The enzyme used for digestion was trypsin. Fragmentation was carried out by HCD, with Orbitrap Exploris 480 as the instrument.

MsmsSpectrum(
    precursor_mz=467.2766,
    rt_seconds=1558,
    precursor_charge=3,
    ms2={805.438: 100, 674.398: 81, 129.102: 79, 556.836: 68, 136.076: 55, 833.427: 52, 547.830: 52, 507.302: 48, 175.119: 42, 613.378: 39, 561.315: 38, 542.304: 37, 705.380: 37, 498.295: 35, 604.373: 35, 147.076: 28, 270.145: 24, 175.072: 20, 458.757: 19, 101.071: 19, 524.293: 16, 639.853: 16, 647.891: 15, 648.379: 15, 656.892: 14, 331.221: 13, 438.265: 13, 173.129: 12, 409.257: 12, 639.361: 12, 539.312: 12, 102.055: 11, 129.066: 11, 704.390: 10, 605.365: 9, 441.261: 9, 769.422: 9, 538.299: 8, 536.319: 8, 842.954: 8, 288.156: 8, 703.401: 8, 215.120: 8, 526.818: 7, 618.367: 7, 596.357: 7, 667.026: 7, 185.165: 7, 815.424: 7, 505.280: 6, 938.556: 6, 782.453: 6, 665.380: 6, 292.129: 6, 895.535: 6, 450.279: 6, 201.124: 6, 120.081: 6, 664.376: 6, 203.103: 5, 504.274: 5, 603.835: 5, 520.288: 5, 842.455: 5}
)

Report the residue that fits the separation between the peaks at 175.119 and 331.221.
The gap amounts to 156.102; the matching residue is arginine (R) at residue mass 156.101.

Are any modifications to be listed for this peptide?
No, none.

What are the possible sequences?
SSLVNAILRDRR
Estimated probability: 99%

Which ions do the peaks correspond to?
175.12,y1
331.22,y2
450.28,y7++
507.30,y8++
556.84,y9++
613.38,y10++
409.26,y10+++
656.89,y11++
438.27,y11+++
175.07,b2
288.16,b3
498.30,y8-H2O++
547.83,y9-H2O++
604.37,y10-H2O++
647.89,y11-H2O++
648.38,y11-NH3++
270.15,b3-H2O
147.08,a2